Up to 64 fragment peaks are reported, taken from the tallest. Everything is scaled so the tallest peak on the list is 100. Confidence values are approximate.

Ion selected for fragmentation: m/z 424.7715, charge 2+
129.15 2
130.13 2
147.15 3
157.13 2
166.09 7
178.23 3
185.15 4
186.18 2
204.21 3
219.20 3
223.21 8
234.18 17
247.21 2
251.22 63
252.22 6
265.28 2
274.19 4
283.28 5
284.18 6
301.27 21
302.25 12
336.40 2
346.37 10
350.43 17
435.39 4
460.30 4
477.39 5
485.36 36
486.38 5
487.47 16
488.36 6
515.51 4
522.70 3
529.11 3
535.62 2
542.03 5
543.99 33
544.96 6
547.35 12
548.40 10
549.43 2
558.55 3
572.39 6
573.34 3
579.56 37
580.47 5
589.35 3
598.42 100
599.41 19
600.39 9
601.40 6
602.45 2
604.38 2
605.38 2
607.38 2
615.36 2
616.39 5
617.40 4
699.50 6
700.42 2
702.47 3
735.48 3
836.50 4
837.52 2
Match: IHLLAPGK (99%)
Mass error: +0.6 ppm
Intensity explained: 52%
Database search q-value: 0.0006
Neutral mass: 847.528 Da
Peak assignments:
129.15 2 y1-H2O
130.13 2 y1-NH3
147.15 3 y1
157.13 2 unknown
166.09 7 unknown
178.23 3 unknown
185.15 4 unknown
186.18 2 unknown
204.21 3 y2
219.20 3 unknown
223.21 8 a2
234.18 17 unknown
247.21 2 unknown
251.22 63 b2
252.22 6 unknown
265.28 2 unknown
274.19 4 unknown
283.28 5 y3-H2O
284.18 6 y3-NH3
301.27 21 y3
302.25 12 unknown
336.40 2 unknown
346.37 10 b3-H2O
350.43 17 unknown
435.39 4 unknown
460.30 4 unknown
477.39 5 b4
485.36 36 y5
486.38 5 y5 isotope
487.47 16 unknown
488.36 6 unknown
515.51 4 unknown
522.70 3 unknown
529.11 3 unknown
535.62 2 unknown
542.03 5 unknown
543.99 33 unknown
544.96 6 unknown
547.35 12 unknown
548.40 10 b5
549.43 2 b5 isotope
558.55 3 unknown
572.39 6 unknown
573.34 3 unknown
579.56 37 unknown
580.47 5 unknown
589.35 3 unknown
598.42 100 y6
599.41 19 y6 isotope
600.39 9 unknown
601.40 6 unknown
602.45 2 unknown
604.38 2 unknown
605.38 2 unknown
607.38 2 unknown
615.36 2 unknown
616.39 5 unknown
617.40 4 unknown
699.50 6 unknown
700.42 2 unknown
702.47 3 b7
735.48 3 y7
836.50 4 unknown
837.52 2 unknown

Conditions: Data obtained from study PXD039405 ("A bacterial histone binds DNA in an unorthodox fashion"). Recorded for this sample: organism: Bdellovibrio bacteriovorus; material: cells; extract: sucrose gradient top fraction (soluble cytosolic proteins); method: LTQ Orbitrap Velos, CID, 120 min stepped gradient. Enzymatic digestion was performed using trypsin. Peptide fragmentation: CID. Expect fragment mass errors of up to 0.5 m/z.